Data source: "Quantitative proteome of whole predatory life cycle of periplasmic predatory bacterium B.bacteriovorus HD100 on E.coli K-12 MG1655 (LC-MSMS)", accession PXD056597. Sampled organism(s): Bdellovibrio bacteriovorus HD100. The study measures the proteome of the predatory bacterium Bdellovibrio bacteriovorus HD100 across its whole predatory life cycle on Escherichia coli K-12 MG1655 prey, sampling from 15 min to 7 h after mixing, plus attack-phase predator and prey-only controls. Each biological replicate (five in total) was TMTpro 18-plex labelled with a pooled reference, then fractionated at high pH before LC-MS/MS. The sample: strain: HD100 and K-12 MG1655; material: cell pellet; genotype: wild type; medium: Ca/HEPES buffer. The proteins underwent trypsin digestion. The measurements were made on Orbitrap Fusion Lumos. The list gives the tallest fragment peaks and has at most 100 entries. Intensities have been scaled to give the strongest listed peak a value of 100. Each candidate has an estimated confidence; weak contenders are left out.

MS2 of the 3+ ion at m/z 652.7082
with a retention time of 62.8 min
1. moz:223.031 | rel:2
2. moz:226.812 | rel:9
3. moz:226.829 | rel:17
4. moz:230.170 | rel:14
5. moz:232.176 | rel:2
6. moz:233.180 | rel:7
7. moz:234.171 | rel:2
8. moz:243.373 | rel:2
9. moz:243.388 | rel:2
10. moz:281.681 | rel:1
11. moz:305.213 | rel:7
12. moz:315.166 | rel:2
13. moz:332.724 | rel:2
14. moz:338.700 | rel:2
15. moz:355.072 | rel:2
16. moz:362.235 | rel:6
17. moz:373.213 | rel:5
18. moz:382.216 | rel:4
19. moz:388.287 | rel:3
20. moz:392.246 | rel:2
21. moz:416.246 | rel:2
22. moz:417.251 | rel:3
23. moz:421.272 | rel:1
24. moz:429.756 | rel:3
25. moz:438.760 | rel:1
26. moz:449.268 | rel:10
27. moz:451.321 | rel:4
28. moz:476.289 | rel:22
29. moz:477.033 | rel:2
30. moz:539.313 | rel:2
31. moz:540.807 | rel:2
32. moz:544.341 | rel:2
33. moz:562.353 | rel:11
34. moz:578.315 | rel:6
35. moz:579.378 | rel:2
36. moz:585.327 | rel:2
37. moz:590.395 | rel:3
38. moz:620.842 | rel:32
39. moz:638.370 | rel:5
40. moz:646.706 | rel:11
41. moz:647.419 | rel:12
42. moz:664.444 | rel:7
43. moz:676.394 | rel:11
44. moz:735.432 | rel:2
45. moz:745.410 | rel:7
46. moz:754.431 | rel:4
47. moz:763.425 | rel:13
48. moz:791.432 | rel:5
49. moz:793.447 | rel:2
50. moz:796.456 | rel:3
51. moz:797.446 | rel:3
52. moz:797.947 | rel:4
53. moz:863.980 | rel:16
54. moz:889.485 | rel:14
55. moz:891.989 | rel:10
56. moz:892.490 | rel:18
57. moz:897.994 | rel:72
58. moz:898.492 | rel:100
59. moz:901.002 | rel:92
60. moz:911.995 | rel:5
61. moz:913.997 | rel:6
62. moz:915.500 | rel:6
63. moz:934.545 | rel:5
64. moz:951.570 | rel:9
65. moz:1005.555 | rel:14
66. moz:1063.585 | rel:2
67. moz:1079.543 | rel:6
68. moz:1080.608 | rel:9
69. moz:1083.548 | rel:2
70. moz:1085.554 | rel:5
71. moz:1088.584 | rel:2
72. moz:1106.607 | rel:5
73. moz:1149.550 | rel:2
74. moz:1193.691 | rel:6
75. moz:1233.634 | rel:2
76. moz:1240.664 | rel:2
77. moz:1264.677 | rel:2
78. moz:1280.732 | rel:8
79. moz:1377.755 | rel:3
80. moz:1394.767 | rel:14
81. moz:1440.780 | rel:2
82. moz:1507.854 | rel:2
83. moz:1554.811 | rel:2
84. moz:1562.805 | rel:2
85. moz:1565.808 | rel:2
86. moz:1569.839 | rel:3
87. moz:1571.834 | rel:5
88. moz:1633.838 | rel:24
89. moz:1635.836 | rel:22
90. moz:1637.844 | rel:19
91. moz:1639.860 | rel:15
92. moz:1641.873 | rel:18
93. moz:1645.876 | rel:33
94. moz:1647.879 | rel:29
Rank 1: [TMTpro]-GSINSLETWGK[TMTpro]R [0.99]
Modifications: a TMTpro tag on the N-terminus and a TMTpro tag on K11
Formula: C74[13C]14H144N20[15N]4O25
Bonds covered: 9 of 11
From protein: Small ribosomal subunit protein bS6 (rpsF, Q6MRP3)
Position in protein: 41-52
Precursor neutral mass: 1955.103 Da
Order not fixed by the main ion series: G10-R12
Ion assignments: intact tag (305.213) | internal SIN (315.166) | y3++ (332.724) | b1 (362.235) | y4-NH3++ (417.251) | a2 (421.272) | b2 (449.268) | y5++ (476.289) | y6++ (540.807) | b3-H2O (544.341) | b3 (562.353) | y2-NH3 (590.395) | p-H2O+++ (646.706) | y3-NH3 (647.419) | y3 (664.444) | b4 (676.394) | a5 (735.432) | b5-H2O (745.410) | y10++ (754.431) | b5 (763.425) | y11++ (797.947) | y5-NH3 (934.545) | y5 (951.570) | b7 (1005.555) | y6-NH3 (1063.585) | y6 (1080.608) | b8-H2O (1088.584) | b8 (1106.607) | y7 (1193.691) | y8 (1280.732) | y9-NH3 (1377.755) | y9 (1394.767) | y10 (1507.854)